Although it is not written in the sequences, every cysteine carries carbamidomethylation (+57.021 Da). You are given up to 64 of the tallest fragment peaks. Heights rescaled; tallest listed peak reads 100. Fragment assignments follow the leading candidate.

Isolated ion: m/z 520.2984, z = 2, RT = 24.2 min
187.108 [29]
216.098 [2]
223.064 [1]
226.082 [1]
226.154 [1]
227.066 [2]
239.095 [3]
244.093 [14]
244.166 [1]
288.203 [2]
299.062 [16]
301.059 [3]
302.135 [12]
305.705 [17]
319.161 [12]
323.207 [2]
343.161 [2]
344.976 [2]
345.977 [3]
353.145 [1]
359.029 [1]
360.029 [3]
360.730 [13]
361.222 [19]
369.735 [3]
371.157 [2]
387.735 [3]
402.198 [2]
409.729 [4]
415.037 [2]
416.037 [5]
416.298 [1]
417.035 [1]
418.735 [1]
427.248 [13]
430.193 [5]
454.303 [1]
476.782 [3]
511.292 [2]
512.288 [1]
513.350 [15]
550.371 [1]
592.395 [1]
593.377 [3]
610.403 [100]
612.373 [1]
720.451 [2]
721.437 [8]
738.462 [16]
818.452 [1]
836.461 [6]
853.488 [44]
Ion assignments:
| m/z | ion |
|---|---|
| 288.203 | y2 |
| 416.298 | y3 |
| 513.350 | y4 |
| 610.403 | y5 |
| 305.705 | y5^2 |
| 738.462 | y6 |
| 369.735 | y6^2 |
| 853.488 | y7 |
| 427.248 | y7^2 |
| 476.782 | y8^2 |
| 187.108 | b2 |
| 302.135 | b3 |
| 430.193 | b4 |
| 593.377 | y5-NH3 |
| 721.437 | y6-NH3 |
| 361.222 | y6-NH3^2 |
| 836.461 | y7-NH3 |
| 418.735 | y7-NH3^2 |
| 402.198 | a4 |
| 511.292 | precursor-H2O^2 |
| 216.098 | DQ-CO internal |
| 226.154 | PK internal |
| 244.093 | DQ internal |
| 323.207 | PPK internal |
| 343.161 | VDQ internal |
Proposed peptide: SVDQPPKLR 99%
Mods: none; Monoisotopic mass: 1038.5822 Da; Error: +0.1 ppm; Intensity explained: 78%; Backbone bonds with an ion: 7 of 8; Protein: Mitochondrial import inner membrane translocase subunit tim23 (CTHT_0024480, G0S5E1); Position in protein: 132-140; Species: Chaetomium thermophilum; Order not fixed by the main ion series: L8-R9

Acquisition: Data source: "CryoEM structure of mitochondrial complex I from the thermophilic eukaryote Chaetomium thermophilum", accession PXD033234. Taxonomy: Thermochaetoides thermophila. The sample: material: purified mitochondrial complex I. The enzyme used for digestion was trypsin. The peptide ions were fragmented by HCD; the mass spectrometer was Orbitrap Fusion Lumos.